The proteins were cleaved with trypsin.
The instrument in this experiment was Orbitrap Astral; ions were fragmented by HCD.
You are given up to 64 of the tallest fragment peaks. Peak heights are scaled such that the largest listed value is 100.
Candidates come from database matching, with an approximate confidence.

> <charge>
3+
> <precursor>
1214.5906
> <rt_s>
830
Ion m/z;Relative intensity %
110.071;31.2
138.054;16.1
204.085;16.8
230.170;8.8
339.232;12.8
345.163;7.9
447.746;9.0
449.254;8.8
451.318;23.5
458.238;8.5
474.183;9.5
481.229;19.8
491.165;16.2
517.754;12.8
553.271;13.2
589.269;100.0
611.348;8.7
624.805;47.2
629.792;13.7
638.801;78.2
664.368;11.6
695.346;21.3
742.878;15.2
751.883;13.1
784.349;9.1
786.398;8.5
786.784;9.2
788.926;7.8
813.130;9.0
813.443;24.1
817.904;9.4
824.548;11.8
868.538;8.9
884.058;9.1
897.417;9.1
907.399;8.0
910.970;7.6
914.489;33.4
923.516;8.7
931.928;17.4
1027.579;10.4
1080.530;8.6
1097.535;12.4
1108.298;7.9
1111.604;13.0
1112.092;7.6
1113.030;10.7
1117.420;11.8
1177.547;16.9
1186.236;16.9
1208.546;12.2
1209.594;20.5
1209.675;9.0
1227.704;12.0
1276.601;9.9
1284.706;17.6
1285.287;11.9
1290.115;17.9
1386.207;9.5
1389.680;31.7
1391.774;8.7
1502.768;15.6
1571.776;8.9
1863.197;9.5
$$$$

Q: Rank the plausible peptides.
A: (tmtpro)-MIDC(cam)HTDVILC(cam)MSFNTDGSLLTTTC(cam)K(tmtpro)
Match probability: 0.99

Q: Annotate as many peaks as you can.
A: 451.32: y1+ +K(tmtpro), 611.35: y2+ +C(cam), 813.44: y4+ +TT, 914.49: y5+ +T, 1027.58: y6+ +L, 1227.70: y8+ +SL, 1284.71: y9+ +G, 664.37: b3+ +(tmtpro)-MID, 481.23: b5++ +C(cam)H, 1177.55: b7+ +TD, 589.27: b7++, 1276.60: b8+ +V, 638.80: b8++, 1389.68: b9+ +I, 695.35: b9++, 1502.77: b10+ +L, 751.88: b10++, 897.42: b12++ +C(cam)M, 1209.68: y8-H2O+, 629.79: b8-H2O++, 742.88: b10-H2O++, 931.93: b13-H2O++, 1113.03: b16-H2O++, 110.07: Imm-H

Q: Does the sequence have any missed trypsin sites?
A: No site was missed.

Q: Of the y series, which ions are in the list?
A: y1, y2, y4, y5, y6, y8 and y9.